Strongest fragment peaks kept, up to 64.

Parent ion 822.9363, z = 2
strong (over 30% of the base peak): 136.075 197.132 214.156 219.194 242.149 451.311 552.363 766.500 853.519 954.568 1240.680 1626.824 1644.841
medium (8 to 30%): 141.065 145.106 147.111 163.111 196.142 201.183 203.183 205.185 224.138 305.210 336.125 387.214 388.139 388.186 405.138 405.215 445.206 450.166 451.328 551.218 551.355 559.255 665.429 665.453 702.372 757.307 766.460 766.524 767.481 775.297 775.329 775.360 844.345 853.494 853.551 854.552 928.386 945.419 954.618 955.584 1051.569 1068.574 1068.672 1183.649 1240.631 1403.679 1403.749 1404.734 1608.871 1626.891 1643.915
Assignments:
451.311,y1 +K(itraq8)
552.363,y2 +T
665.453,y3 +I
766.500,y4 +T
853.519,y5 +S
954.568,y6 +T
1183.649,y8 +DN
1240.680,y9 +G
1403.749,y10 +Y
702.372,y10^2
242.149,b2 +QL
405.215,b3 +Y
224.138,b2-18
388.186,b3-17
445.206,b4-17
559.255,b5-18
775.329,b7-17
214.156,a2
450.166,int YGDN
136.075,imm. Y
Proposed peptide: QLYGDNTSTITK(itraq8)
Confidence in the match: 0.99
Mods: an iTRAQ 8-plex tag on K12; Molecular formula: C64[13C]7H117N18[15N]O25; Calculated monoisotopic mass: 1643.8673 Da; Share of listed intensity explained: 46%; Order not fixed by the main ion series: Q1-L2, D5-N6

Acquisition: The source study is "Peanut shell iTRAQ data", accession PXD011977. In terms of species, the sample is from Arachis hypogaea. Recorded for this sample: run type: fraction series; material: shell; extract: high-pH reversed-phase peptide fraction; itraq channels: mixed treatment conditions. Proteins were proteolysed with trypsin. Data acquired on TripleTOF 5600.